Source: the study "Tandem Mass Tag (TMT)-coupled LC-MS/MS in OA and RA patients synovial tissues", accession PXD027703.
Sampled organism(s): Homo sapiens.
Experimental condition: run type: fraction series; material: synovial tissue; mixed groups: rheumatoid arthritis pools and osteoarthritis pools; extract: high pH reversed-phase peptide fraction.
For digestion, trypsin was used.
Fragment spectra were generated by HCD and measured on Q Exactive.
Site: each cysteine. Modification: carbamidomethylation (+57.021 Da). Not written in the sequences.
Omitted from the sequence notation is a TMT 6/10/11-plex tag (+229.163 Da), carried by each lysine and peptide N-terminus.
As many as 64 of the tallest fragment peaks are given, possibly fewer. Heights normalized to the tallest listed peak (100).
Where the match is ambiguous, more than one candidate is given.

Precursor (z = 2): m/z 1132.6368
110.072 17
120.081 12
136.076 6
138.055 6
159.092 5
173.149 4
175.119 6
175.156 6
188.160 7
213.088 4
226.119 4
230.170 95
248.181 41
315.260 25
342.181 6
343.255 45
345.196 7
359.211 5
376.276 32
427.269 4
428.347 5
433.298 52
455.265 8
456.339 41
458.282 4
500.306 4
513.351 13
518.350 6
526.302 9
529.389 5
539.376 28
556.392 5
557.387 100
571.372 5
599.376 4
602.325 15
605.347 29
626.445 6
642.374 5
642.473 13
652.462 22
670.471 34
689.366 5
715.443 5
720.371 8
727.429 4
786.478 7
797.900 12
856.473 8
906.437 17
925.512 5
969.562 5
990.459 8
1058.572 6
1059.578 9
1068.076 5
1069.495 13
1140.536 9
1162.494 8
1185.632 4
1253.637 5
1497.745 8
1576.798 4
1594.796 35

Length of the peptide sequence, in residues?
17 residues.

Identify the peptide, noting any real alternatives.
IITIPPFLAYGEDGDGK (prob. 99%)

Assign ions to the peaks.
- 557.387: b3
- 230.170: cleaved tag
- 433.298: y2
- 343.255: b1
- 456.339: b2
- 1594.796: y13
- 670.471: b4
- 376.276: y1
- 605.347: y4
- 539.376: b3-H2O
- 315.260: a1
- 652.462: b4-H2O
- 906.437: y7
- 642.473: a4
- 1069.495: y8
- 797.900: y13(2+)
- 120.081: immonium F
- 1140.536: y9
- 526.302: internal PPFLA
- 1497.745: y12
- 720.371: y5
- 455.265: internal IPPF
- 136.076: immonium Y
- 342.181: internal PPF
- 529.389: a3
- 428.347: a2
- 689.366: internal PPFLAY
- 1576.798: y13-H2O

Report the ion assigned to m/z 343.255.
The signal at m/z 343.255 is annotated b1: the first residue (I), charge 1+.

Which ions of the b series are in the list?
b1, b2, b3 and b4.